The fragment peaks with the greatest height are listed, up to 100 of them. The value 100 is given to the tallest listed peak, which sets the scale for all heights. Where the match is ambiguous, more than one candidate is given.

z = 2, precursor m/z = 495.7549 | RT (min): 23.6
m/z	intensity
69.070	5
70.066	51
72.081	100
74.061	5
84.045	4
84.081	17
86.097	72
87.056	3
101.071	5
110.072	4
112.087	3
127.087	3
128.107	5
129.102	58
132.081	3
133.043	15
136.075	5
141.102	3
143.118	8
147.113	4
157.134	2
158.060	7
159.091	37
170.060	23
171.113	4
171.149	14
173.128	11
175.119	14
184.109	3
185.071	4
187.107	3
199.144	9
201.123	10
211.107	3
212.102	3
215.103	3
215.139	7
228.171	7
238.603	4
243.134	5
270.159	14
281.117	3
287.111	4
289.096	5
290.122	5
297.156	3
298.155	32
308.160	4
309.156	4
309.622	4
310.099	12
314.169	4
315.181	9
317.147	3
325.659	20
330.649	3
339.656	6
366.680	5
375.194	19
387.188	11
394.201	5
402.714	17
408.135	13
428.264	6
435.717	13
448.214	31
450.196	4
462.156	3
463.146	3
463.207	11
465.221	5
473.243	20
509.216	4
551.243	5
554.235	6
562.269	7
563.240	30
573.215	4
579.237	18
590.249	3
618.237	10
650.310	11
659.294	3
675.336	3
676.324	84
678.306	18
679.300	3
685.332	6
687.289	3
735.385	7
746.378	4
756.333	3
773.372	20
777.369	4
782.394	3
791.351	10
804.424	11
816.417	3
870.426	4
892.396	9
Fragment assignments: 175.119: y1 +R | 448.214: y4 +GSE | 563.240: y5 +D | 676.324: y6 +I | 804.424: y7 +K | 402.714: y7 2+ | 315.181: b2 +WK | 428.264: b3 +I | 659.294: y6-NH3 | 394.201: y7-NH3 2+ | 298.155: b2-NH3 | 84.045: Imm-E-H2O | 84.081: Imm-K-NH3 | 86.097: Imm-L/I | 112.087: Imm-R-NH3 | 159.091: Imm-W
Proposed sequence: WKIDGSER - 75%; something else - 25%
Precursor neutral mass: 989.495 Da

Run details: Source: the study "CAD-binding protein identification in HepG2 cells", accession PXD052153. Organism: Homo sapiens. The study asks how CAD (trifunctional carbamoyl-phosphate synthase, aspartate transcarbamoylase, dihydroorotase) promotes cancer cell proliferation. FLAG-tagged CAD was affinity-purified from stably expressing HepG2 cells, and co-purifying proteins were identified by tandem mass spectrometry. Recorded for this sample: strain: HepG2; material: cell lysate; genotype: stable expression of FLAG-tagged CAD; treatment: pull-down with bait FLAG-CAD; extract: anti-FLAG M2 affinity purification, on-bead tryptic digest. Proteins were digested with trypsin. MS instrument: Q Exactive | fragmentation: HCD.